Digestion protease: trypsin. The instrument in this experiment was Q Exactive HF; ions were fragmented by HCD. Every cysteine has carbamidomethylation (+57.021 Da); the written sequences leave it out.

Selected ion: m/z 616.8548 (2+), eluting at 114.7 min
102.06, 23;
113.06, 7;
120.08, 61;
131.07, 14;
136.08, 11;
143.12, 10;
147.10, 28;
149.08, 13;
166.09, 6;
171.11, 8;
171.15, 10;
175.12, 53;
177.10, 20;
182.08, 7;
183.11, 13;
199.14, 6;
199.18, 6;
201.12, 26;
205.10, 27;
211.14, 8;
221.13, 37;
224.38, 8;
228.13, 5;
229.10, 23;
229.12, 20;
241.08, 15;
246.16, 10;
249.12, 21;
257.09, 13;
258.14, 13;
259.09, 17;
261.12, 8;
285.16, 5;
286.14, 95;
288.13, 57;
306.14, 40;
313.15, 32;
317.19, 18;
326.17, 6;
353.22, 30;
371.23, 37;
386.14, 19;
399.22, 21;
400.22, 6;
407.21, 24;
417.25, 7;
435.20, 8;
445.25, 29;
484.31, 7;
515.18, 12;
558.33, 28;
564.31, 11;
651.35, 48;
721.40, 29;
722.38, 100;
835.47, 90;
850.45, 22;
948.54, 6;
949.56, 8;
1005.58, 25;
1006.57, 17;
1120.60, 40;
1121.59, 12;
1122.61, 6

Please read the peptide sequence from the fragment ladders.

Charge 2+ and m/z 616.8548 put the neutral mass of the precursor at 1231.695 Da.

y ions: C-terminus first, starting mass water plus a proton (19.018):
y1 175.12: +156.10 = R
y3 417.25: +242.13 = a gap that fits E + L/I, or K + N (order open)
y4 564.31: +147.06 = F
y5 651.35: +87.04 = S
y6 722.38: +71.03 = A
y7 835.47: +113.09 = L/I
y8 948.54: +113.07 = L/I
y9 1005.58: +57.04 = G
What remains between the final y ion and the whole peptide (MH+)? 227.12 = a gap that fits A + R, or L/I + N, or Q + V (order open)

The b-ion series, read from the N-terminus, with a start of 1.007 (one proton):
b2 228.13: +227.12 = a gap that fits A + R, or L/I + N, or Q + V (order open)
b3 285.16: +57.03 = G

Together the steps give [227.12]GLLASF[242.13]R, with each open stretch written as its mass. L stands for leucine or isoleucine, which have the same mass.

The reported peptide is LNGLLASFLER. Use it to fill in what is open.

LN accounts for the 227.12 gap (calc. 227.127).
LE accounts for the 242.13 gap (calc. 242.127).
Calculated mass 1231.692 Da; observed 1231.695 Da.

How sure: 99%
Identified fragments: 102.06: E immonium; 120.08: F immonium; 175.12: y1; 228.13: b2; 285.16: b3; 288.13: internal ASF-H2O; 306.14: internal ASF; 400.22: y3-NH3; 417.25: y3; 564.31: y4; 651.35: y5; 722.38: y6; 835.47: y7; 948.54: y8; 1005.58: y9